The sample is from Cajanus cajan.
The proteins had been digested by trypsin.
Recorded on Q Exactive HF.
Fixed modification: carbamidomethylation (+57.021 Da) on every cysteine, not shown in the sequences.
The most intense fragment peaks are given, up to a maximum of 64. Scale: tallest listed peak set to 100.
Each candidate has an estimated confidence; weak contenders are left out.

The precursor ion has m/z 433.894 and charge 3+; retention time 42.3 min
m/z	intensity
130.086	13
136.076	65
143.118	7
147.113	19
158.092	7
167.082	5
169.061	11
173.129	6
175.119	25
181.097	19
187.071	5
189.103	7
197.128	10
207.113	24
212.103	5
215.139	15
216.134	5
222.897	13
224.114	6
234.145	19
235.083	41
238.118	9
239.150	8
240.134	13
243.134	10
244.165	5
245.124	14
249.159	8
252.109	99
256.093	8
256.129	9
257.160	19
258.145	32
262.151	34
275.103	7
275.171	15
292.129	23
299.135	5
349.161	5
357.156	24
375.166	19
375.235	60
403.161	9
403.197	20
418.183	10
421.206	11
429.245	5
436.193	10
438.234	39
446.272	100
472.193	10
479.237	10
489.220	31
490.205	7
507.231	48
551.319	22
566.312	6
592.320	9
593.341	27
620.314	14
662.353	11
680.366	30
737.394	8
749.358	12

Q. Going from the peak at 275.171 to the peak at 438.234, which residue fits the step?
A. A difference of 163.063 is observed; it matches tyrosine (Y), residue mass 163.063.

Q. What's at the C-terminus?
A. K (lysine).

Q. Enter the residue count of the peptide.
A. Residues: 11.

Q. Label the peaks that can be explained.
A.
  147.113 y1+ +K
  275.171 y2+ +Q
  438.234 y3+ +Y
  551.319 y4+ +I
  680.366 y5+ +E
  252.109 b2+ +NH
  349.161 b3+ +P
  436.193 b4+ +S
  507.231 b5+ +A
  620.314 b6+ +L
  749.358 b7+ +E
  130.086 y1-NH3+
  257.160 y2-H2O+
  258.145 y2-NH3+
  421.206 y3-NH3+
  662.353 y5-H2O+
  235.083 b2-NH3+
  418.183 b4-H2O+
  489.220 b5-H2O+
  490.205 b5-NH3+
  224.114 a2+
  479.237 a5+
  592.320 a6+
  215.139 int(LE-CO)
  238.118 int(PSA-H2O)
  243.134 int(LE)
  256.129 int(PSA)
  292.129 int(YQ)
  136.076 immonium Y

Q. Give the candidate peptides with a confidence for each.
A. NHPSALEIYQK
Confidence: very strong

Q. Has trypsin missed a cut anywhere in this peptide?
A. No.